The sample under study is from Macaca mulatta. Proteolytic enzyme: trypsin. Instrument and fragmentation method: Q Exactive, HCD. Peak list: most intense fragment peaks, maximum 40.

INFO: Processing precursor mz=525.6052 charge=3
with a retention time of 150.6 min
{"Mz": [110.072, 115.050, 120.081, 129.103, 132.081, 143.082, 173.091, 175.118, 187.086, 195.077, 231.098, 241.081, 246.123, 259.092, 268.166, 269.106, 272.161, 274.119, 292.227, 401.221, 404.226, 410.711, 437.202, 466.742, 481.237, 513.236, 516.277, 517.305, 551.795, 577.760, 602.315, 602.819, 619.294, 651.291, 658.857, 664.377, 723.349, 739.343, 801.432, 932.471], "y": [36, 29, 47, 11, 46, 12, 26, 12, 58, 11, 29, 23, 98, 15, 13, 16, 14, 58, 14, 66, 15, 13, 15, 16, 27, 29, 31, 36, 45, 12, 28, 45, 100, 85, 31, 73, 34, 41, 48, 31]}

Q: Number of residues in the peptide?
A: 13 residues in total.

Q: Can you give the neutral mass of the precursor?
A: 1573.794 Da, calculated as (m/z − 1.00728) × 3.

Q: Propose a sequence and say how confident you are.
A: EELTAVMHFLTQR - 99%

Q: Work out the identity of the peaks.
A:
y1 175.118
y3 404.226
y4 517.305
y5 664.377
y6 801.432
y6++ 401.221
y7 932.471
y7++ 466.742
y8++ 516.277
y9++ 551.795
y10++ 602.315
y11++ 658.857
b2 259.092
b2-H2O 241.081
a2 231.098
TA internal 173.091
MH internal 269.106
TAV internal 272.161
H immonium 110.072
F immonium 120.081

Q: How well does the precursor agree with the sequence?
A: Compared with the calculated m/z (525.6047), the error amounts to +1.0 ppm.

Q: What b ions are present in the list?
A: b2.

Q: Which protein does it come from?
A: Amine oxidase (AOC3, A0A1D5RHN2), residues 76 to 88; number of other genes with the same peptide: 1.